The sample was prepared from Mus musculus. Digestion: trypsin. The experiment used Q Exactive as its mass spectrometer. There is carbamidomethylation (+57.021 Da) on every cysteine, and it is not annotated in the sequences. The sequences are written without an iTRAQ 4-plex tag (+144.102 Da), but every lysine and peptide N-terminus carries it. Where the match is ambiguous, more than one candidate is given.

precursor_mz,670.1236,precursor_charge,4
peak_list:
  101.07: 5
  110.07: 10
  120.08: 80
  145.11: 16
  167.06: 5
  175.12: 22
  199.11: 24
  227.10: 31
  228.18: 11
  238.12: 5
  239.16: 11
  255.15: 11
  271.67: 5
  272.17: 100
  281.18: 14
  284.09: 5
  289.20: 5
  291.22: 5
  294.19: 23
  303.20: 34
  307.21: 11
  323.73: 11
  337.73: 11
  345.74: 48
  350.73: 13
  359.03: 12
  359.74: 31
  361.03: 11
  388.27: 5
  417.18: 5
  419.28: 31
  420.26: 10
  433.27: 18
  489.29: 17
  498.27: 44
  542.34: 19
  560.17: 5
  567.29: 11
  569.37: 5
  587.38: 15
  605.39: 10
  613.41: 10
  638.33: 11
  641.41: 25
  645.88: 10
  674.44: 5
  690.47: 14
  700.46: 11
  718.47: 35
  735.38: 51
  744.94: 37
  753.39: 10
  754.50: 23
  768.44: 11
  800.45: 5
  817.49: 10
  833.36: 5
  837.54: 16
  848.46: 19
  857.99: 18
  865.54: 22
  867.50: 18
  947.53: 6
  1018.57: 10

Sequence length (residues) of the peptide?
20 residues.

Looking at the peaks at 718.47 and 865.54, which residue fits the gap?
Observed 147.07, residue mass 147.07, matched to phenylalanine (F).

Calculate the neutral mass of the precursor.
Applying (m/z − 1.00728) × 4 yields 2676.465 Da.

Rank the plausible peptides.
KSTLFPEPTKAVLPAS(ph)PEPR, high, 99%

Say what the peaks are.
175.12 -> y1; 272.17 -> y2; 498.27 -> y4; 833.36 -> y7; 417.18 -> y7++; 605.39 -> b3; 303.20 -> b3++; 718.47 -> b4; 359.74 -> b4++; 865.54 -> b5; 433.27 -> b5++; 255.15 -> y2-NH3; 567.29 -> y5-H3PO4; 638.33 -> y6-H3PO4; 735.38 -> y7-H3PO4; 848.46 -> y8-H3PO4; 947.53 -> y9-H3PO4; 1018.57 -> y10-H3PO4; 645.88 -> y11-H3PO4++; 744.94 -> y13-H3PO4++; 857.99 -> y15-H3PO4++; 587.38 -> b3-H2O; 294.19 -> b3-H2O++; 700.46 -> b4-H2O; 350.73 -> b4-H2O++; 690.47 -> a4; 837.54 -> a5; 199.11 -> PT internal; 227.10 -> PE internal; 542.34 -> PTKA internal; 641.41 -> PTKAV internal; 754.50 -> PTKAVL internal; 768.44 -> PEPTKA internal; 120.08 -> imm F; 145.11 -> cleaved tag

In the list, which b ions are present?
b3, b4 and b5.

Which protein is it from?
Chromosome alignment-maintaining phosphoprotein 1 (Champ1, Q8K327), residues 517 to 536.

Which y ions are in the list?
y1, y2, y4 and y7.